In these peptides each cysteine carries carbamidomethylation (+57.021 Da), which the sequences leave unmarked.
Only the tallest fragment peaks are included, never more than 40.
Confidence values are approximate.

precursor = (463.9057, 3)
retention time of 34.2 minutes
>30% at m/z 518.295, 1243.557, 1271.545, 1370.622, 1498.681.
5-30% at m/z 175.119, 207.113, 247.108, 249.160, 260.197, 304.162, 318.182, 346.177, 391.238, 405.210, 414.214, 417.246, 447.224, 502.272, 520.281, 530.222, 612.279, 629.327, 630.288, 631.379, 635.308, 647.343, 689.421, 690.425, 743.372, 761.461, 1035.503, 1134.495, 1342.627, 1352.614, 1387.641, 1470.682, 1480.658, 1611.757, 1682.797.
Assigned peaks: 175.119 is y1 +R, 304.162 is y2 +E, 417.246 is y3 +I, 518.295 is y4 +T, 647.343 is y5 +E, 414.214 is b3 +YIH, 630.288 is b5 +SE, 743.372 is b6 +I, 629.327 is y5-H2O, 612.279 is b5-H2O, 249.160 is a2
Peptide call: YIHSEIETIER - 99%
Molecular formula: C61H96N16O21
Explained intensity: 25%
Source protein: UvrABC system protein B (uvrB, A0A0B7GWA5)
Neutral mass: 1388.695 Da
Likely co-fragmented peptide: HGSNEKDTGHAHVQIALLTER, 5+, precursor 463.44. Ions: 405.210 is y3, 631.379 is y5, 1134.495 is b11, 1271.545 is b12, 1370.622 is b13, 1498.681 is b14, 1611.757 is b15, 1682.797 is b16

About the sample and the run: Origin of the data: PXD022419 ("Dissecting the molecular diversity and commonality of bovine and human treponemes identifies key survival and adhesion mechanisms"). Recorded for this sample: organism: Treponema phagedenis; material: cell pellet. Digested with trypsin. Instrument used: Q Exactive.